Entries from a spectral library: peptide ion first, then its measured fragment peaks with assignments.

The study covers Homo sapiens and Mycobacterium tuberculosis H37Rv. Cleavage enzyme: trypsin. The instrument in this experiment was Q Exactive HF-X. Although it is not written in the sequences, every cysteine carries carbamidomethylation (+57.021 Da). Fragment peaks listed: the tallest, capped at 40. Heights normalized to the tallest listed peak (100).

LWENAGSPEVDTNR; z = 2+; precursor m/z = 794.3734
100.758/10%
101.071/12%
130.065/11%
132.081/15%
133.061/12%
141.102/63%
147.113/12%
158.092/11% <y1-NH3>
159.092/32% <immonium W>
175.119/20% <y1>
187.087/13%
211.108/11%
212.103/10%
213.087/13%
228.135/21%
230.113/11%
243.109/17% <NAG internal>
272.175/41% <a2>
300.170/55% <b2>
303.423/10%
307.140/11%
342.178/13%
354.142/30%
390.210/29% <y3>
420.225/12%
429.214/9% <b3>
505.239/16% <y4>
604.308/12% <y5>
614.295/17% <b5>
766.469/11%
830.400/100% <y7>
917.430/34% <y8>
974.451/93% <y9>
1045.487/36% <y10>
1071.540/26%
1159.535/53% <y11>
1170.611/12%
1241.644/12%
1270.556/12% <y12-H2O>
1288.581/58% <y12>
ID confidence: confident

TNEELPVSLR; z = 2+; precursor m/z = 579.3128
101.071/23%
102.055/10% <immonium E>
110.071/12%
120.081/27%
129.066/12%
129.102/22%
130.065/14%
130.086/18%
136.076/47%
147.113/21%
173.129/11%
175.119/29% <y1>
185.092/12%
201.123/9%
203.103/12%
216.098/45% <b2>
239.095/9%
251.102/36%
260.197/11%
284.159/9% <PVS internal>
299.139/20%
325.387/9%
345.139/11% <b3>
357.066/11%
375.234/10% <y3>
430.722/12%
457.154/10% <b4-NH3>
571.356/100% <y5>
684.439/34% <y6>
691.353/9%
704.380/8%
750.391/13%
791.405/14%
813.480/28% <y7>
814.473/11%
855.404/16%
942.527/37% <y8>
954.470/10%
1112.848/12%
1112.972/9%
ID confidence: confident

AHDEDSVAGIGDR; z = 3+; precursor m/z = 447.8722
101.071/10%
104.053/24%
110.072/24% <immonium H>
120.081/16%
129.102/24%
136.076/12%
143.118/26% <VA-CO internal>
145.097/36%
149.024/26%
158.093/14% <y1-NH3>
161.092/11%
171.113/10% <VA internal>
173.092/18%
173.129/9%
175.119/50% <y1>
185.165/10%
189.087/9%
209.104/22% <b2>
260.106/10%
288.203/17%
316.134/11%
330.141/10% <y3-NH3>
347.168/59% <y3>
360.029/33%
361.027/45%
362.026/100%
390.176/17%
422.174/35%
432.086/12%
460.252/15% <y4>
517.274/79% <y5>
550.189/10% <b5-H2O>
568.201/13% <b5>
588.310/65% <y6>
637.222/36% <b6-H2O>
655.233/46% <b6>
736.290/14% <b7-H2O>
754.300/18% <b7>
781.385/12%
843.342/9%
ID confidence: confident